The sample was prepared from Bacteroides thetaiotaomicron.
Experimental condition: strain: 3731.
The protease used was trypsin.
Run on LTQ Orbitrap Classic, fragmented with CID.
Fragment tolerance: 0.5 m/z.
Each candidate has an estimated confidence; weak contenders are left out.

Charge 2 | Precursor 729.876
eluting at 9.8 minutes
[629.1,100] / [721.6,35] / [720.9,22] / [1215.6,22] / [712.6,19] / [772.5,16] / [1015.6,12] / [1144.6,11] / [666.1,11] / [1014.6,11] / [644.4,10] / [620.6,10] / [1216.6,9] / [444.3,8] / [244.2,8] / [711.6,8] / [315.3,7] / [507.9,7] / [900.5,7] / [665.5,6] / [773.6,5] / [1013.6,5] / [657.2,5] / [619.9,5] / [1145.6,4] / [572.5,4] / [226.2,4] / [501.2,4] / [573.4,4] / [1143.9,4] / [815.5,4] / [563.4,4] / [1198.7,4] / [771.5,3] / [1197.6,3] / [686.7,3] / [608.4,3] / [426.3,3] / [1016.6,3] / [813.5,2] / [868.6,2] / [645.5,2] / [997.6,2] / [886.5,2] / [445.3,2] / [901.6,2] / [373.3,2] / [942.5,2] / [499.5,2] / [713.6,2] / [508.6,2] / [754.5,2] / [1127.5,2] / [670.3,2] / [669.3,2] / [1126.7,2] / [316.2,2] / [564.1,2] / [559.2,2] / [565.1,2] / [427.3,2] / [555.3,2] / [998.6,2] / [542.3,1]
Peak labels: y11^2 = 629.1 | p-H2O^2 = 720.9 | b11 = 1215.6 | y7 = 772.5 | b9 = 1015.6 | b10 = 1144.6 | y9 = 1014.6 | y6 = 644.4 | b11 M+1 = 1216.6 | y4 = 444.3 | y2 = 244.2 | y3 = 315.3 | y9^2 = 507.9 | y8 = 900.5 | y7 M+1 = 773.6 | b10 M+1 = 1145.6 | y10^2 = 572.5 | y2-H2O = 226.2 | b7 = 815.5 | b11-NH3 = 1198.7 | b11-H2O = 1197.6 | y4-H2O = 426.3 | b9 M+1 = 1016.6 | b8-H2O = 868.6 | y6 M+1 = 645.5 | b8 = 886.5 | b4 = 445.3 | y8 M+1 = 901.6 | y7-H2O = 754.5 | b10-NH3 = 1127.5 | b6-H2O = 669.3
Putative peptide: SDLENKKAEEAPK
Assignment confidence: 99%
Close rivals: none in contention
PTMs: none | Chemical formula: C61H103N17O24 | Intensity explained: 66% | Backbone bonds with an ion: 10 of 12 | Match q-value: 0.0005 | Protein match: AraC family transcriptional regulator (BatF92_31980, A0A0P0F2J8) | Protein positions: 2-14 | Observed mass: 1457.737 Da